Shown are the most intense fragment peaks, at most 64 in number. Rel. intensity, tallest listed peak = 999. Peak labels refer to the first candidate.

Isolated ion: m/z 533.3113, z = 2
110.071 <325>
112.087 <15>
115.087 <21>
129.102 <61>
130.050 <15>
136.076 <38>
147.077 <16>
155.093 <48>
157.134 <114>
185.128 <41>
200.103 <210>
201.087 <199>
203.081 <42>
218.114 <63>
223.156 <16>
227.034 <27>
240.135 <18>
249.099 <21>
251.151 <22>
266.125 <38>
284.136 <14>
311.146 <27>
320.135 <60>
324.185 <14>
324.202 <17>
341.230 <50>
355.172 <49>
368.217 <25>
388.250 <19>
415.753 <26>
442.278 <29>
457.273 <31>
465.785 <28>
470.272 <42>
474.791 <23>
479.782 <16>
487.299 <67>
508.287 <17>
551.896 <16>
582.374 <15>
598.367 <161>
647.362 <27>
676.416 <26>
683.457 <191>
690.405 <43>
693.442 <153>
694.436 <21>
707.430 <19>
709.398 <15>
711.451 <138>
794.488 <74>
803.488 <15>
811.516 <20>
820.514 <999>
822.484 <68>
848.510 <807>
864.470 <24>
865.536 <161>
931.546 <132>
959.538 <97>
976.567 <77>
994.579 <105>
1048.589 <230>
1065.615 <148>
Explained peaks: {"110.071": "imm. H", "112.087": "imm. R-NH3", "157.134": "a2+", "185.128": "b2+", "200.103": "y2-H2O+", "201.087": "y2-NH3+", "218.114": "y2+", "223.156": "internal LH-CO", "251.151": "internal LH", "266.125": "internal HQ", "324.202": "b3-NH3+", "341.230": "b3+", "355.172": "y3+", "415.753": "b7-H2O++", "442.278": "a4+", "470.272": "b4+", "479.782": "b8-H2O++", "508.287": "internal EKLH", "598.367": "b5+", "683.457": "a6+", "693.442": "b6-H2O+", "711.451": "b6+", "820.514": "a7+", "848.510": "b7+", "864.470": "y7-NH3+", "959.538": "b8-NH3+", "976.567": "b8+", "994.579": "y8+", "1065.615": "p+"}
Interpretation: ALREKLHQA (prob. 99%)
PTMs: none | Chemical formula: C46H80N16O13 | Calculated monoisotopic mass: 1064.6091 Da | Mass error: -1.0 ppm | Backbone bonds with an ion: 8 of 8 | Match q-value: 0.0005 | Source protein: Microtubule-actin cross-linking factor 1, isoforms 1/2/3/4/5 (MACF1, Q9UPN3) | Precursor neutral mass: 1064.608 Da

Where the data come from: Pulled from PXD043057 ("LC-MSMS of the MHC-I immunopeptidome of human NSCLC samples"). Species sampled: Homo sapiens. Experimental condition: material: lung tumor tissue; clinical group: non-small cell lung carcinoma; extract: MHC class I immunoprecipitation (W6/32), eluted peptides. Protease treatment was omitted before the peptides were measured. Instrument used: orbitrap.